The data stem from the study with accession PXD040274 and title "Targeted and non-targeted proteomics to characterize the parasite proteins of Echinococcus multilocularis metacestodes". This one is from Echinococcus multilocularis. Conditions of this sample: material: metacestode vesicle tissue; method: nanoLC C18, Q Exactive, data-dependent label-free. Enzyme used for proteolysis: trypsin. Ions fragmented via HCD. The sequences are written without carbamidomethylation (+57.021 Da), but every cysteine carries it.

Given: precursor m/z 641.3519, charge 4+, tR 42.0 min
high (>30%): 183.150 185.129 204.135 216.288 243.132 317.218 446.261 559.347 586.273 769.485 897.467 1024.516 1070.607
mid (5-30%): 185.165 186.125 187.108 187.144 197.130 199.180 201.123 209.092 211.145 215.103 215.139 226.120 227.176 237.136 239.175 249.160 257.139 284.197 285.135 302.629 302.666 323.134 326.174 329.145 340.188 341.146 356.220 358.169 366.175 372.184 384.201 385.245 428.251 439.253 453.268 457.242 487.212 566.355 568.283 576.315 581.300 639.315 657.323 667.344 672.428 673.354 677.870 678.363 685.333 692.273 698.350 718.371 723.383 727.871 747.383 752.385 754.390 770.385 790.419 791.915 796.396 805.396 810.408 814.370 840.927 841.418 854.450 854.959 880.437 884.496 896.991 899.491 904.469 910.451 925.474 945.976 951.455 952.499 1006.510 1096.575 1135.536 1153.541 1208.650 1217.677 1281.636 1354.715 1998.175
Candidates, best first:
- LAVDNKEPIEVHFSVDPLLEIGK (0.99)
Mods: none | Error: +1.7 ppm | Intensity explained: 63% | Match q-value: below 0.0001 | Order not shown by the fragments: L1-A2, D4-E7, P8-I9, E10-V11, G22-K23
Matched peaks: y2 = 204.135 | y3 = 317.218 | y4 = 446.261 | y5 = 559.347 | y6 = 672.428 | y7 = 769.485 | y7^2 = 385.245 | y8 = 884.496 | y10 = 1070.607 | y11 = 1217.677 | y12 = 1354.715 | y12^2 = 677.870 | y14^2 = 791.915 | y16^2 = 896.991 | b2 = 185.129 | b3 = 284.197 | b11 = 1208.650 | b12^2 = 673.354 | b14^2 = 790.419 | b16^2 = 897.467 | b17^2 = 945.976 | y2-H2O = 186.125 | y2-NH3 = 187.108 | y4-H2O = 428.251 | y17-H2O^2 = 952.499 | b7-H2O = 752.385 | internal PI-CO = 183.150 | internal LL-CO = 199.180 | internal PI = 211.145 | internal VD = 215.103 | internal IE-CO = 215.139 | internal LL = 227.176 | internal VH = 237.136 | internal IE = 243.132 | internal HF-CO = 257.139 | internal HF = 285.135 | internal VDN = 329.145 | internal EPI = 340.188 | internal LLE = 356.220 | internal DNK = 358.169 | internal EVH = 366.175 | internal VHF = 384.201 | internal PIEV = 439.253 | internal PLLE = 453.268 | internal VDNK = 457.242 | internal DNKE = 487.212 | internal PLLEI = 566.355 | internal PIEVH = 576.315 | internal PIEVHF = 723.383